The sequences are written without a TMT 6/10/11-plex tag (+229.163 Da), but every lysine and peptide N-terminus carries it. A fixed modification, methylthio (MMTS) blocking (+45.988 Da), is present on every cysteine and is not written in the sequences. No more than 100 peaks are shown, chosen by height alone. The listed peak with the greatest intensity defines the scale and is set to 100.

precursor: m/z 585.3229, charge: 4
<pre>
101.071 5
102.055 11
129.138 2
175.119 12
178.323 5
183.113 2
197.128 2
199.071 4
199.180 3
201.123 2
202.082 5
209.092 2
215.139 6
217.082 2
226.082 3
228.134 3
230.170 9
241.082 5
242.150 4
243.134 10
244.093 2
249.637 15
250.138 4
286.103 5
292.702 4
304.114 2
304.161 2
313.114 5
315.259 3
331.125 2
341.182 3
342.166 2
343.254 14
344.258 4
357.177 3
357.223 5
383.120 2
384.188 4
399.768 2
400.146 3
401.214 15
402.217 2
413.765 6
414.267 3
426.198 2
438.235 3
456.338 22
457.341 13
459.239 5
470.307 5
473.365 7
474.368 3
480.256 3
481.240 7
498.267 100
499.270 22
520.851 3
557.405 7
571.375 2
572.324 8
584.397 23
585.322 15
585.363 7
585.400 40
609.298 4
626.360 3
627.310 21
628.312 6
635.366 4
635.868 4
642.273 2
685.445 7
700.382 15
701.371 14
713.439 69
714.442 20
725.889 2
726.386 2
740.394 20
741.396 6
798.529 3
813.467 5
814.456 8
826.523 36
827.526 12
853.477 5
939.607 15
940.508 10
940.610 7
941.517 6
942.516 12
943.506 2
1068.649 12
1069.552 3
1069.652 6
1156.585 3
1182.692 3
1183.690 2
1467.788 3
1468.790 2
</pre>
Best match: LLQEILENSESLLEPPER
Confidence: almost certain, 99%
Modified residues: only the fixed ones | Precursor mass error: -0.2 ppm | Bonds covered: 16 of 17 | From protein: Junctophilin-2 (Jph2, Q9ET78) | Protein positions: 432-449 | Protein's organism: Mus musculus | Residues whose order the peaks leave open: Q3-E4
Labelled peaks: 175.119 y1 | 304.161 y2 | 401.214 y3 | 498.267 y4 | 249.637 y4++ | 627.310 y5 | 740.394 y6 | 853.477 y7 | 940.508 y8 | 1069.552 y9 | 1156.585 y10 | 343.254 b1 | 456.338 b2 | 713.439 b4 | 826.523 b5 | 939.607 b6 | 1068.649 b7 | 1182.692 b8 | 384.188 y3-NH3 | 480.256 y4-H2O | 481.240 y4-NH3 | 609.298 y5-H2O | 1467.788 b11-H2O | 315.259 a1 | 685.445 a4 | 798.529 a5 | 585.322 precursor++++ | 183.113 internal SL-H2O | 199.071 internal SE-H2O | 201.123 internal SL | 202.082 internal NS | 215.139 internal EI-CO | 217.082 internal SE | 226.082 internal EN-H2O | 242.150 internal LQ | 243.134 internal EI | 244.093 internal EN | 286.103 internal SES-H2O | 304.114 internal SES | 313.114 internal ENS-H2O | 331.125 internal ENS | 357.177 internal LEN | 101.071 immonium Q | 102.055 immonium E | 230.170 cleaved tag | 129.138 reporter ion | 250.138 y4++ iso1 | 344.258 b1 iso1 | 402.217 y3 iso1 | 457.341 b2 iso1 | 499.270 y4 iso1 | 628.312 y5 iso1 | 714.442 b4 iso1 | 741.396 y6 iso1 | 827.526 b5 iso1 | 940.610 b6 iso1 | 941.517 y8 iso1 | 1069.652 b7 iso1 | 1183.690 b8 iso1 | 1468.790 b11-H2O iso1

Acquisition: Sample species: Mus musculus. The sample: strain: C57BL/6J; material: quadriceps muscle; extract: TiO2 phosphopeptide enrichment (acetyl-lysine flow-through); sex: female; mixed groups: young, aged, aged + Corylin, pooled reference. Cleavage enzyme: trypsin. Tandem mass spectra were obtained on Orbitrap Fusion Lumos.